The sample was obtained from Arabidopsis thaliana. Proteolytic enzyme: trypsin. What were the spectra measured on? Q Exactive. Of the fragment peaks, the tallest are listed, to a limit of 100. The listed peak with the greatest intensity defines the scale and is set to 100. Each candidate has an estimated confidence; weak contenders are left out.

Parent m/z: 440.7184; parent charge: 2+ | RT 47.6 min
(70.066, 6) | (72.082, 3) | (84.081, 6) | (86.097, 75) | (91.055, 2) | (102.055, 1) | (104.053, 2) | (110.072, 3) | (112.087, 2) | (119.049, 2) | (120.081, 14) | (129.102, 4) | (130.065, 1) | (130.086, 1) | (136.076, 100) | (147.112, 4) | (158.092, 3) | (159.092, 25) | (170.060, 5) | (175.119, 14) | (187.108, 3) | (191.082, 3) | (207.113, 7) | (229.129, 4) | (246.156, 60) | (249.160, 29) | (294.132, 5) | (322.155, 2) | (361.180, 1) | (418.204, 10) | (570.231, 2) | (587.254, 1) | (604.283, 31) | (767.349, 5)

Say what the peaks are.
- y1 +R, 175.119
- y2 +A, 246.156
- y3 +D, 361.180
- y4 +G, 418.204
- y5 +W, 604.283
- y6 +Y, 767.349
- y1-NH3, 158.092
- y2-NH3, 229.129
- y5-NH3, 587.254
- y5-NH3++, 294.132
- a2, 249.160
- immonium L/I, 86.097
- immonium R-NH3, 112.087
- immonium Y, 136.076
- immonium W, 159.092

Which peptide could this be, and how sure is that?
LYWGDAR
Estimated confidence: very strong, 99%

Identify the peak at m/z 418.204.
You are looking at y4 at m/z 418.204, which corresponds to the last 4 residues (GDAR), charge 1+.